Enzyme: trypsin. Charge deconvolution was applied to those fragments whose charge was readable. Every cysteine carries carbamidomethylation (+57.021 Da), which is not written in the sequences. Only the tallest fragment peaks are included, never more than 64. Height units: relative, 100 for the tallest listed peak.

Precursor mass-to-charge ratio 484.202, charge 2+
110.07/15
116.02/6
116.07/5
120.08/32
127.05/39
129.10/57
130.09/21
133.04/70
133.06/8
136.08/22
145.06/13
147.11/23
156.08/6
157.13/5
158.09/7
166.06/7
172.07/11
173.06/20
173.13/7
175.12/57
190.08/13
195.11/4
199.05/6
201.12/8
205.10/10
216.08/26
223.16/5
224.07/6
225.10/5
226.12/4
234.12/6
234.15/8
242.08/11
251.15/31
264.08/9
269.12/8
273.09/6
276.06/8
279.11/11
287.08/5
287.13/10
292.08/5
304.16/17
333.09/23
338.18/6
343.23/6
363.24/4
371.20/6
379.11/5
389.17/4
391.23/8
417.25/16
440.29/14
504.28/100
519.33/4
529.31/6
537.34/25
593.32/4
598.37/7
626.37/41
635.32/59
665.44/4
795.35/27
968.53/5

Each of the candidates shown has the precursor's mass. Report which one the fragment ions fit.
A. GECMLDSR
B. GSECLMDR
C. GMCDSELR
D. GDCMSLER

The peptide is GDCMSLER (D). A count of matched b and y ions gives 1 for A, 2 for B, 3 for C and 8 for D.

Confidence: firm, 99%
Interpreted peaks:
133.04 → immonium C(cam)
145.06 → a2
158.09 → y1-NH3
173.06 → b2
175.12 → y1
287.13 → y2-NH3
304.16 → y2
333.09 → b3
379.11 → CMS internal
389.17 → y6-H2O^2
417.25 → y3
504.28 → y4
635.32 → y5
795.35 → y6